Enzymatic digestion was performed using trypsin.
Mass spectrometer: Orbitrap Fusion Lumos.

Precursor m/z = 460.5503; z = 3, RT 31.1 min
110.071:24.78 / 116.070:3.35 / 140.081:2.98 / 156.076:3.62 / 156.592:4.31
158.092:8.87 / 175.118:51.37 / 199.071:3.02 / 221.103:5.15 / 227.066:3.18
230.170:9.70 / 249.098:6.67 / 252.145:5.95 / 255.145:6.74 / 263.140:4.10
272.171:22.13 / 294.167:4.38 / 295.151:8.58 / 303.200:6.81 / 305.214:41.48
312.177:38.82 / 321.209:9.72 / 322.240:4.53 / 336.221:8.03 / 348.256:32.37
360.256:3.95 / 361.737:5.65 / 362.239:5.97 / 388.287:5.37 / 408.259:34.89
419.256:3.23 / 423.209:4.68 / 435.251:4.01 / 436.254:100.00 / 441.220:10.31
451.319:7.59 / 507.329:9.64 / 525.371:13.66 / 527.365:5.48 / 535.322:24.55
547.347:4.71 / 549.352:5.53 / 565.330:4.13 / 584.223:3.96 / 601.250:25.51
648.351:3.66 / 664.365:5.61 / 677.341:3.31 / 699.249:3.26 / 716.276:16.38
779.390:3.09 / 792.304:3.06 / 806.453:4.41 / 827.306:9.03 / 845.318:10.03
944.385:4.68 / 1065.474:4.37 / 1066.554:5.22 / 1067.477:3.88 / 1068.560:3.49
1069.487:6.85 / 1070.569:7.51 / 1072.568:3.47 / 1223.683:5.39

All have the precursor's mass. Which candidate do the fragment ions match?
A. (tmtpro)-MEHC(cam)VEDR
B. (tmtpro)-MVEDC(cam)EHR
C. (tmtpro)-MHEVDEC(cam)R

B; (tmtpro)-MVEDC(cam)EHR. b and y ions matched in the spectrum: 3 for A, 12 for B and 3 for C.

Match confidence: confident
Fragment matches:
- 175.118: y1
- 312.177: y2
- 156.592: y2++
- 441.220: y3
- 601.250: y4
- 716.276: y5
- 845.318: y6
- 944.385: y7
- 436.254: b1
- 535.322: b2
- 664.365: b3
- 779.390: b4
- 158.092: y1-NH3
- 294.167: y2-H2O
- 295.151: y2-NH3
- 423.209: y3-H2O
- 584.223: y4-NH3
- 699.249: y5-NH3
- 827.306: y6-H2O
- 408.259: a1
- 507.329: a2
- 110.071: imm(H)
- 305.214: cleaved tag